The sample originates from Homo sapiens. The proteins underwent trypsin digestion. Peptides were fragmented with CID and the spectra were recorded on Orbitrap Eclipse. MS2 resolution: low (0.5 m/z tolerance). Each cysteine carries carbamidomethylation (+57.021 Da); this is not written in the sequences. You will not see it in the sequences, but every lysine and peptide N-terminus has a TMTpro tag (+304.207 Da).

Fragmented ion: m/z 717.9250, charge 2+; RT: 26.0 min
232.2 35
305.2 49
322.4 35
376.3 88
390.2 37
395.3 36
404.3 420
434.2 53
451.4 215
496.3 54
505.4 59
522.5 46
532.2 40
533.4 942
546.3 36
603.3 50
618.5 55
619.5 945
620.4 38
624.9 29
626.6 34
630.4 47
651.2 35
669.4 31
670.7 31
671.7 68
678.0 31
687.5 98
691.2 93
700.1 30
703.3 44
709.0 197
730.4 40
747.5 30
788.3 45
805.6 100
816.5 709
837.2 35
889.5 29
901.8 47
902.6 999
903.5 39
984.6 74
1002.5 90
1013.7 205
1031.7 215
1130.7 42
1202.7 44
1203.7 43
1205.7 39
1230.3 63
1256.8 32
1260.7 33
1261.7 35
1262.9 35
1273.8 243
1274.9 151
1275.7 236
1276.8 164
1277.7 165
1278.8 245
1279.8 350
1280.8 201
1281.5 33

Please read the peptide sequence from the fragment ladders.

Converting the precursor at m/z 717.9250 (2+) to neutral mass gives 1433.835 Da.

y series, C-terminal residue first, counted from water plus a proton (19.018):
y1 451.4: +432.4 = K(+304.21)
y2 522.5: +71.1 = A
y3 619.5: +97.0 = P
y(n) 805.6: +186.1 = a gap that could be W, or A + D, or E + G, or S + V
y(n) 902.6: +97.0 = P
y(n) 1031.7: +129.1 = E
Gap from the last y ion to MH+: 403.1 = V with the terminal +304.21

b ladder from the N-terminus, baseline proton = 1.007:
b1 404.3: +403.3 = V with the terminal +304.21
b2 533.4: +129.1 = E
b3 630.4: +97.0 = P
b4 687.5: +57.1 = G
b5 816.5: +129.0 = E
b7 984.6: +168.1 = a gap that could be A + P
The gap from the last b ion to the whole peptide (MH+, less water) is 432.2, which corresponds to K(+304.21)

This spectrum was matched to VEPGEPAK, which has a computed mass of 1433.838 Da.

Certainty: very strong
Fragment matches: 902.6 y6, 619.5 y3, 533.4 b2, 816.5 b5, 404.3 b1, 451.4 y1, 1031.7 y7, 1013.7 y7-H2O, 709.0 parent-H2O++, 805.6 y5, 687.5 b4, 376.3 a1, 984.6 b7, 630.4 b3, 522.5 y2, 903.5 y6 isotope, 620.4 y3 isotope